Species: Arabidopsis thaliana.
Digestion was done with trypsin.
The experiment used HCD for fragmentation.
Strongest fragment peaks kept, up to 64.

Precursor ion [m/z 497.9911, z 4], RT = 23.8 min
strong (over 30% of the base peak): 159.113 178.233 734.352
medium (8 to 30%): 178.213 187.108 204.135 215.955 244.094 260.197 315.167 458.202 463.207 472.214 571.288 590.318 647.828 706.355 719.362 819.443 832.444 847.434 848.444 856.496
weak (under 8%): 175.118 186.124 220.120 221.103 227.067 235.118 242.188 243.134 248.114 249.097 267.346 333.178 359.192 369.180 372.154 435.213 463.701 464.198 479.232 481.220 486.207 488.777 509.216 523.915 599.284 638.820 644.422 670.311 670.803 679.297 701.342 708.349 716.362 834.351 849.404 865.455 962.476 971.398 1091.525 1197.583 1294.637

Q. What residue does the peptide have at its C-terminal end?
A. It is lysine (K).

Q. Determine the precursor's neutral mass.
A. 1987.935 Da, i.e. (m/z − 1.00728) × 4.

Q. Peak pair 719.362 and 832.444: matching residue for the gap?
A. Taking the difference yields 113.082, in agreement with leucine or isoleucine (L/I), residue mass 113.084.

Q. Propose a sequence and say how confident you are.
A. SVDQQHPGNGHLESGLEGK
Confidence: secure, 99%

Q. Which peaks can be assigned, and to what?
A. 159.11 = a2 | 186.12 = y2-H2O | 187.11 = b2 | 204.14 = y2 | 315.17 = y3-H2O | 333.18 = y3 | 372.15 = DQQ internal | 463.21 = PGNGH internal | 509.22 = DQQH internal | 590.32 = y6 | 638.82 = y13-H2O++ | 647.83 = y13++ | 701.34 = y7-H2O | 716.36 = y14++ | 719.36 = y7 | 832.44 = y8 | 1197.58 = y12 | 1294.64 = y13